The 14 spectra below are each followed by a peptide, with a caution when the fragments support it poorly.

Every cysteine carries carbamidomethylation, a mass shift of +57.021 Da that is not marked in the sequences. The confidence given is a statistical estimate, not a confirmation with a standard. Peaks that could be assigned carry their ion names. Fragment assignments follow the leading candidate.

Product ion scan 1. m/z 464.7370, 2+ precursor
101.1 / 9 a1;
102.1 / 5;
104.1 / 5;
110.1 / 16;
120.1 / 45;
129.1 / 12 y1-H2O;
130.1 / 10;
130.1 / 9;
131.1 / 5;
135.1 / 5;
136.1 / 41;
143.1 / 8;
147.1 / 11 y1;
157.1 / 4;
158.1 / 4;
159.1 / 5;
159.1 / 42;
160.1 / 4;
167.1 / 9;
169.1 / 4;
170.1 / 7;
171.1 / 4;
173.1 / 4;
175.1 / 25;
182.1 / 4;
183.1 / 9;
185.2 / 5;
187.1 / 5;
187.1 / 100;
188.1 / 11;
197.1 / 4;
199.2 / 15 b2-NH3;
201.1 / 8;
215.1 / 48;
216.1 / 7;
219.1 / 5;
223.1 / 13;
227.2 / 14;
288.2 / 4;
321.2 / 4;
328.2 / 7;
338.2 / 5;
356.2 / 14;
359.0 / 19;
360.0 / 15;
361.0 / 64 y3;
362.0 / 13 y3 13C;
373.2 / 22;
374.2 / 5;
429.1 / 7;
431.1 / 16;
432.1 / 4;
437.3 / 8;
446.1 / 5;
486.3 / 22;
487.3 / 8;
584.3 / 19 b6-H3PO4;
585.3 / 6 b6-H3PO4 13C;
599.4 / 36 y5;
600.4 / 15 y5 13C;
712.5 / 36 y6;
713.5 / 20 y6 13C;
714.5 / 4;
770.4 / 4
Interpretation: KSLT[+79.9663]GDVK via the M+1 peak
Certainty: 85%
Lower-ranked matches: KS[+79.9663]LTGDVK via the M+1 peak [5%]
Bond coverage: 4 of 7

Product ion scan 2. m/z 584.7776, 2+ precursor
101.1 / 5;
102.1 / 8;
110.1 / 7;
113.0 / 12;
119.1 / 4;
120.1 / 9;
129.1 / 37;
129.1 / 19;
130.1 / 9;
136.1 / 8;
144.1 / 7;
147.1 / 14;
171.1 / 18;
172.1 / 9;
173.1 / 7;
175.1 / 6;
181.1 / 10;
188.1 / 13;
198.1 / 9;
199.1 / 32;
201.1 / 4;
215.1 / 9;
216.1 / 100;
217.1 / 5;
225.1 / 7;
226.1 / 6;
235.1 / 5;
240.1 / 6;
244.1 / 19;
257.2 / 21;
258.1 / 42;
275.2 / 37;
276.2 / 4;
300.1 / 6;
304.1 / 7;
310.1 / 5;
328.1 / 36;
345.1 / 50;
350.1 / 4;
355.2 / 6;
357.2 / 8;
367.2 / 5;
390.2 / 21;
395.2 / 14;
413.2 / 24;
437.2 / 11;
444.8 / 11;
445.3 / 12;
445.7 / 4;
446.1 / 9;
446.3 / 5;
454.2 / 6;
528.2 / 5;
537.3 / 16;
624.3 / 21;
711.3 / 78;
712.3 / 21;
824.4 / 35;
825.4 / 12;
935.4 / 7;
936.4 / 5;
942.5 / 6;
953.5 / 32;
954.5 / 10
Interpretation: no confident match

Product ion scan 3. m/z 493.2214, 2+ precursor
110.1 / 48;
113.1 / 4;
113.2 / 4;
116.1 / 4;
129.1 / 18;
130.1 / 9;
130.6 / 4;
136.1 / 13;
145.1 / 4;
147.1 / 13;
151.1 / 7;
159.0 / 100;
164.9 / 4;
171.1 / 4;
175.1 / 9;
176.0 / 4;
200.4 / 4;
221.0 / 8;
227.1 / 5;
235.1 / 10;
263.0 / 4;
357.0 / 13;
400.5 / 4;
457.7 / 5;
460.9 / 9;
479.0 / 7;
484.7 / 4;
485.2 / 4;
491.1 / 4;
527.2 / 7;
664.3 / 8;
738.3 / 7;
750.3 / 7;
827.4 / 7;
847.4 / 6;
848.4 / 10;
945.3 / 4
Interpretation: no peptide assigned

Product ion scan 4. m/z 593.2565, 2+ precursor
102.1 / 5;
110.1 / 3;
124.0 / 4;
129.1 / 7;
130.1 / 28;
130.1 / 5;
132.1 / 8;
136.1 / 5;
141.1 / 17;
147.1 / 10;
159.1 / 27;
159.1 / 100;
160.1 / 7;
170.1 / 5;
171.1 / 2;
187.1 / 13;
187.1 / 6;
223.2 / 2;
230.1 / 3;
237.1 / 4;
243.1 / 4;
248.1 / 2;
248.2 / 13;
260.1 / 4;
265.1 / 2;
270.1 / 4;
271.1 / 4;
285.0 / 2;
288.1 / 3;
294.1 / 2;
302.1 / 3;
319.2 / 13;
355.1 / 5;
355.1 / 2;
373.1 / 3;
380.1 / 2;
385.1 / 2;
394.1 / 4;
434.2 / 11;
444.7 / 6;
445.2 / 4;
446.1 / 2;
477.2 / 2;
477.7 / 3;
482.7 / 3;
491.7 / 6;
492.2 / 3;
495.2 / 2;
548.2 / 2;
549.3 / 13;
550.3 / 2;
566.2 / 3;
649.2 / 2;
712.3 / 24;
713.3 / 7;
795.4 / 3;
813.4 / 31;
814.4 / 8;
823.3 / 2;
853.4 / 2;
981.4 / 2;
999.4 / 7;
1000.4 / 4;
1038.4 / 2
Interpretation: no reliable match

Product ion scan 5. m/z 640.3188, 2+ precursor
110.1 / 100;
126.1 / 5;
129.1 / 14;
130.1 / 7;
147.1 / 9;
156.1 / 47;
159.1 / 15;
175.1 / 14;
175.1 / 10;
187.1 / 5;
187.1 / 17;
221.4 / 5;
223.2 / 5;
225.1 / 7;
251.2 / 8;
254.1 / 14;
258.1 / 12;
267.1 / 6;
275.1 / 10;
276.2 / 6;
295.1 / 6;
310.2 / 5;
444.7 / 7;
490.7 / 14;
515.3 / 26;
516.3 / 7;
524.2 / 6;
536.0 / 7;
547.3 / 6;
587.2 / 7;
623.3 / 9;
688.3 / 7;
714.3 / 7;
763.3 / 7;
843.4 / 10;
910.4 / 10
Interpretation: no peptide assigned

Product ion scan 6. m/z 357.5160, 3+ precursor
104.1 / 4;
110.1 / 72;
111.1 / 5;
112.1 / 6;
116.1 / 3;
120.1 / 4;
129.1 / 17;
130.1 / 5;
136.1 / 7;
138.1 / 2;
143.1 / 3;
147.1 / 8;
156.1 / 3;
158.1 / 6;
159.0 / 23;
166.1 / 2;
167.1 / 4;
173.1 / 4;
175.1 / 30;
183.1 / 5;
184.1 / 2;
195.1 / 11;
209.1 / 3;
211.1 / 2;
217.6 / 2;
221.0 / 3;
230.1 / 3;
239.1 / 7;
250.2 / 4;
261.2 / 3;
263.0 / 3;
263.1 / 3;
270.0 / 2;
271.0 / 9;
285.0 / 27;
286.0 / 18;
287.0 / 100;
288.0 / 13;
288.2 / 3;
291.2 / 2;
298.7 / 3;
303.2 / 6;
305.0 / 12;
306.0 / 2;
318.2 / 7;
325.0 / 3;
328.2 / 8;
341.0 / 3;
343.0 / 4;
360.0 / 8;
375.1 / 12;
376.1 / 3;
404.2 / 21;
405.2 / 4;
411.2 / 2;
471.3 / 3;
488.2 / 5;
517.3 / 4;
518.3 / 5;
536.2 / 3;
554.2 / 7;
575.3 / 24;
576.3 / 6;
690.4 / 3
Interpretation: unknown

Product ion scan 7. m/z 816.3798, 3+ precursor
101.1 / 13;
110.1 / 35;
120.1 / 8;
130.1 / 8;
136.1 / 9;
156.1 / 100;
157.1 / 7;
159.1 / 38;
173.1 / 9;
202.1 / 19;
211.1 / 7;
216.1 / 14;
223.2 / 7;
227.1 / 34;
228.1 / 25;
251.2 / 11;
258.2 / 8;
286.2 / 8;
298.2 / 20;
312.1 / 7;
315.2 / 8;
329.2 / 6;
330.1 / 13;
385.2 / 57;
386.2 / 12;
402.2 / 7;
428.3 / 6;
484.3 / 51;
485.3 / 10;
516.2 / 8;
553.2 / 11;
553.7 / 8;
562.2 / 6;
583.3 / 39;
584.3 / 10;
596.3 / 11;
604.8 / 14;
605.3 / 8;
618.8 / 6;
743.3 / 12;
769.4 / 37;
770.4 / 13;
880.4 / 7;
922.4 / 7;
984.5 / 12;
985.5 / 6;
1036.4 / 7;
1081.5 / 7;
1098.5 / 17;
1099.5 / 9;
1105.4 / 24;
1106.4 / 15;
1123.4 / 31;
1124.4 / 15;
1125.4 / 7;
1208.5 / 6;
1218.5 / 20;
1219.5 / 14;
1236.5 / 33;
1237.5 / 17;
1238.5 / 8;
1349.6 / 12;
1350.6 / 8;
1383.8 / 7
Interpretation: no reliable match

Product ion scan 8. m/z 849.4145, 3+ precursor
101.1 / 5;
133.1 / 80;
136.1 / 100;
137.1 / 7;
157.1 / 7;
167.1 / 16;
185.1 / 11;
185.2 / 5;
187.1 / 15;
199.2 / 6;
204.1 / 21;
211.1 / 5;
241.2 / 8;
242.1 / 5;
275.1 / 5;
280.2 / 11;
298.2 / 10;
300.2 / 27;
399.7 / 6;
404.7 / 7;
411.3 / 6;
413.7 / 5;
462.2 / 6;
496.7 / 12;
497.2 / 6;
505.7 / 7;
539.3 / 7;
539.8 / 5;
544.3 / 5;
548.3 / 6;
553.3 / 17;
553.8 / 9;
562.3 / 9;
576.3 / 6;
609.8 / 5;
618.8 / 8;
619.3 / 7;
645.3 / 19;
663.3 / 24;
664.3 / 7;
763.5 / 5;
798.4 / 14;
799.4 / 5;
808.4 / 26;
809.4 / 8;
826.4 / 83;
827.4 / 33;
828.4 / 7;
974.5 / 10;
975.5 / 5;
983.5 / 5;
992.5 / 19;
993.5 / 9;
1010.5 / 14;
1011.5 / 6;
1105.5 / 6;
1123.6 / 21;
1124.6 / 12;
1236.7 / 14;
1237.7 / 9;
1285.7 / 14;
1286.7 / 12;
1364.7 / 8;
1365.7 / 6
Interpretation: no confident match

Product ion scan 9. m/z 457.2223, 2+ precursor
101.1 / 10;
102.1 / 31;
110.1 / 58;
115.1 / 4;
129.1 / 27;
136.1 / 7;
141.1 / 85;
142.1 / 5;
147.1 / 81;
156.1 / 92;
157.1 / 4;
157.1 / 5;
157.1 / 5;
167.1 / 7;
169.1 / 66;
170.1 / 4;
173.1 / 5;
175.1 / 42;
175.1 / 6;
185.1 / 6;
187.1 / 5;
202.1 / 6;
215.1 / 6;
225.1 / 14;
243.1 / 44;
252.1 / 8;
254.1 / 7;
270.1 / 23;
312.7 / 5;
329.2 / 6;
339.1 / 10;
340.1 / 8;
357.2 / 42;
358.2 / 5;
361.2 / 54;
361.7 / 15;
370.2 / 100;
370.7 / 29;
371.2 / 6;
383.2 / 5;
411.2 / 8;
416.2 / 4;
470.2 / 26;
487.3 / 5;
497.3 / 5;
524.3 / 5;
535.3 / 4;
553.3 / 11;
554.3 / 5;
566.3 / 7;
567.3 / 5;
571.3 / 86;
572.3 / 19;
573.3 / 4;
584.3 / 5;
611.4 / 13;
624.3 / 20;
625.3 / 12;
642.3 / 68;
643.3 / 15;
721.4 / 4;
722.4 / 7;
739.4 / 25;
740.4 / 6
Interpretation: unassigned

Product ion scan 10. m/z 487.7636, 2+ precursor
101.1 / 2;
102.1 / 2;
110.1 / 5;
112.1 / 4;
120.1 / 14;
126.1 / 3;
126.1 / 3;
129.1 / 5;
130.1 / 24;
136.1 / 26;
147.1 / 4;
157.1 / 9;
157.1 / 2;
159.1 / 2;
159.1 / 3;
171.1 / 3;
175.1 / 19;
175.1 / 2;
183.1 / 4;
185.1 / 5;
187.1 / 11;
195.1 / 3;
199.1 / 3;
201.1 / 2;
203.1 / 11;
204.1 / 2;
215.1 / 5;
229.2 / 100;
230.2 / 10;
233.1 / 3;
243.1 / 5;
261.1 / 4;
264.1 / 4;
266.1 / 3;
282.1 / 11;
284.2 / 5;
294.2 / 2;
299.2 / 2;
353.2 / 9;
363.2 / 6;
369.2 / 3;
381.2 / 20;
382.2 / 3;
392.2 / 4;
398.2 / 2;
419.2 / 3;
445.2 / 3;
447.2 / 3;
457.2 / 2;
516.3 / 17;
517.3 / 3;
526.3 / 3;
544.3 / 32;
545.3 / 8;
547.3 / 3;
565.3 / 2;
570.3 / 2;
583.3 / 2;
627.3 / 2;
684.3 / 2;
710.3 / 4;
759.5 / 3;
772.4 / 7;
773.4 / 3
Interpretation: none found

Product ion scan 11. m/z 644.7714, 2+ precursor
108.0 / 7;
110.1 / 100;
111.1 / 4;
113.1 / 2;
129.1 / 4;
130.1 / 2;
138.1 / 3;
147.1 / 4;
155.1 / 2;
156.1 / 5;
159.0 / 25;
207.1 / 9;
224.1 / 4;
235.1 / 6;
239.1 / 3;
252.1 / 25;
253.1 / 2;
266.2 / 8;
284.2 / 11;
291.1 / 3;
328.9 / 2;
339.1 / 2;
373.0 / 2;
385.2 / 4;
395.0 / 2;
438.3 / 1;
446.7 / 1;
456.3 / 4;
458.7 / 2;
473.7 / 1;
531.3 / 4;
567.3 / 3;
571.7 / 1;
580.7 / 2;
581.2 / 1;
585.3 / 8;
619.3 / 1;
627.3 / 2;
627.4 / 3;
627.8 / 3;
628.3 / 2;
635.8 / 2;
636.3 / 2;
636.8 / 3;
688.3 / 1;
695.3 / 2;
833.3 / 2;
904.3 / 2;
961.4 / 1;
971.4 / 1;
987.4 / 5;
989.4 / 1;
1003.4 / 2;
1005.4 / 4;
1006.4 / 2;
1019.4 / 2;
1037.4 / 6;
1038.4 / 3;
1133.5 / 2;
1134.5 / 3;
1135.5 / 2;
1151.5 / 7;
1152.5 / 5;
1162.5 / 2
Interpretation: none found

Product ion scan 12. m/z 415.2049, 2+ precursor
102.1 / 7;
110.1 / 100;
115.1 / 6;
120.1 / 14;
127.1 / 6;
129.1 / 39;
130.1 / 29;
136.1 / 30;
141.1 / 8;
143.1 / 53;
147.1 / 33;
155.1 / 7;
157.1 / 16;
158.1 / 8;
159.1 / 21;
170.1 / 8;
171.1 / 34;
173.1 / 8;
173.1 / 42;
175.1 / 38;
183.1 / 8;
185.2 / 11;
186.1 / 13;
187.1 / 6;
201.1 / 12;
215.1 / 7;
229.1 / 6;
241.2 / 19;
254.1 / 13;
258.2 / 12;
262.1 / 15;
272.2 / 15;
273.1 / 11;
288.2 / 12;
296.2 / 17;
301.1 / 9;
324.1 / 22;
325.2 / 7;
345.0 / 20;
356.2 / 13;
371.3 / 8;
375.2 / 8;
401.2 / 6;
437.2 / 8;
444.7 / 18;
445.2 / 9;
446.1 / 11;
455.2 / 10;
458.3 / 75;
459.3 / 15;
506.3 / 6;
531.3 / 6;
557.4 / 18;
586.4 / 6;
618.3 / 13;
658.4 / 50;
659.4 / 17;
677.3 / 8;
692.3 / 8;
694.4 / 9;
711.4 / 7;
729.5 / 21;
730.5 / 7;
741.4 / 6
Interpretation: unassigned

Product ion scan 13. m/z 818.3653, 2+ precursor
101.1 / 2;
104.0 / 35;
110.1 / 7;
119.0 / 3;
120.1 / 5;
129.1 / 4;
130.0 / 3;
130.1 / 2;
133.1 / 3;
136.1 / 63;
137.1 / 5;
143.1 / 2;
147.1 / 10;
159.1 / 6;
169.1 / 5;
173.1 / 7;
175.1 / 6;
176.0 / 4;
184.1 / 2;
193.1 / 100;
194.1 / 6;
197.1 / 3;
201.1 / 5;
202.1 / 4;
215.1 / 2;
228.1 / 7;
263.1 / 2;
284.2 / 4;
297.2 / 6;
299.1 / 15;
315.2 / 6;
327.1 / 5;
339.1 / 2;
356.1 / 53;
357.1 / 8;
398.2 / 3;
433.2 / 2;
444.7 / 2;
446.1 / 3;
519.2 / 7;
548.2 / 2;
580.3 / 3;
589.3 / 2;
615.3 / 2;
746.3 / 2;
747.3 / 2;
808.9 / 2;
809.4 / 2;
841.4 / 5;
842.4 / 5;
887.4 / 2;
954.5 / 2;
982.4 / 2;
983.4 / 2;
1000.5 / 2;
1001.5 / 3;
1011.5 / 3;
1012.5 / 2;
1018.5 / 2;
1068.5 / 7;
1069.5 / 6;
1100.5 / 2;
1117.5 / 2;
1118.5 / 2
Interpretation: unknown

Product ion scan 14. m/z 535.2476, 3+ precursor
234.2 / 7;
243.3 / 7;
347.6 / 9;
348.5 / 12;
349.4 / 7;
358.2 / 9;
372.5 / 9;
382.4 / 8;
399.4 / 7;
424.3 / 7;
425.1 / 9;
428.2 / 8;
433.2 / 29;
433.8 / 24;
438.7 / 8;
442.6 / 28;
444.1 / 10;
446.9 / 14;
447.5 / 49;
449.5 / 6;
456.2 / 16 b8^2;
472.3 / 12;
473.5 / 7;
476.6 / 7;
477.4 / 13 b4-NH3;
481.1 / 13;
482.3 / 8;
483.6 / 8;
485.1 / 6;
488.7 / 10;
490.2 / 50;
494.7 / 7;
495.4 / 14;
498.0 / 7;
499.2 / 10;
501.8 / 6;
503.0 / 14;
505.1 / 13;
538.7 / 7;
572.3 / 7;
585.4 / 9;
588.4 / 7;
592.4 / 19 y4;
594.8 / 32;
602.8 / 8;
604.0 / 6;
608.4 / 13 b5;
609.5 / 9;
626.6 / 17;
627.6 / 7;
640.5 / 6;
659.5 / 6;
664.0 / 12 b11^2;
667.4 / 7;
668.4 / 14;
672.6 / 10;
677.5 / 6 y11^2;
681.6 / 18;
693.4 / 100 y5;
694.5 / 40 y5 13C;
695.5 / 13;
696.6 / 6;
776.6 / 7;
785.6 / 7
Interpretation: LHSRNTTTTY[+79.9663]AMK
Certainty: 80%
Lower-ranked matches: LHSRNTTTT[+79.9663]YAMK [15%]

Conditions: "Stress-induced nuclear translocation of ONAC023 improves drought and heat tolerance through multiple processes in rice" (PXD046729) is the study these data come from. The sample derives from Oryza sativa. Spectra were acquired on LTQ Orbitrap Velos. The fragment scans are low resolution (about ±0.5 m/z).